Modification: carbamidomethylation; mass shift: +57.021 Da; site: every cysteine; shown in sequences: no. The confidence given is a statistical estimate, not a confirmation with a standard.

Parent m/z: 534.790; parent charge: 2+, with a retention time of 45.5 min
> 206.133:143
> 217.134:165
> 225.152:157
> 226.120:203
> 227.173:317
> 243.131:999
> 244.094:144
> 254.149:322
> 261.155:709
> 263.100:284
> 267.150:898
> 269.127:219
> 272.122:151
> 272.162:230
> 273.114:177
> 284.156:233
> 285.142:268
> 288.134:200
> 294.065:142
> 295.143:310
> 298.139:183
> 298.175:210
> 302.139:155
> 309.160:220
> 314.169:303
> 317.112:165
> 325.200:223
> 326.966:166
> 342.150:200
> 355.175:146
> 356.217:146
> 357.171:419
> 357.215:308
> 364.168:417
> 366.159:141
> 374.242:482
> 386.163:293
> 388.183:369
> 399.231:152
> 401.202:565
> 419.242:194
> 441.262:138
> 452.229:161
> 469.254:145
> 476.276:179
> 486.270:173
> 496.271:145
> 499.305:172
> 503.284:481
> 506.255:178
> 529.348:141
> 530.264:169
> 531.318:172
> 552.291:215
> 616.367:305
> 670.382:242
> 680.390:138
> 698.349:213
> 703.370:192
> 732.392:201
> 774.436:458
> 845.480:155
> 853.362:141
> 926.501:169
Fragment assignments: 254.149 = internal-SAL-H2O; 261.155 = y2; 267.150 = a2; 272.162 = internal-SAL; 295.143 = b2; 314.169 = internal-ALE; 356.217 = internal-LEL; 357.215 = y3-NH3; 364.168 = b3-H2O; 374.242 = y3; 401.202 = internal-SALE; 503.284 = y4; 616.367 = y5; 670.382 = y6-NH3; 774.436 = y7
Peptide call: FFSALELNK - 99%
Modified residues: none
Calculated monoisotopic mass: 1067.5651 Da
Share of listed intensity explained: 38%
Cleavages seen: 5 of 8
Precursor neutral mass: 1067.565 Da
Stretches of unproven order: S3-A4, N8-K9

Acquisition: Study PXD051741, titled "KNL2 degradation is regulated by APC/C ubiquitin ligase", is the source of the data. The sample was taken from Arabidopsis thaliana. GS-tagged KNL2 was affinity-purified on IgG magnetic beads from PSB-D cell extracts, separated by SDS-PAGE, and the gel lanes were sliced and digested in-gel with trypsin. Peptides were run on a C18 nanoLC coupled to a maXis plus UHR-QTOF with DDA and CID. Digestion of the proteins employed trypsin. Data acquired on maXis.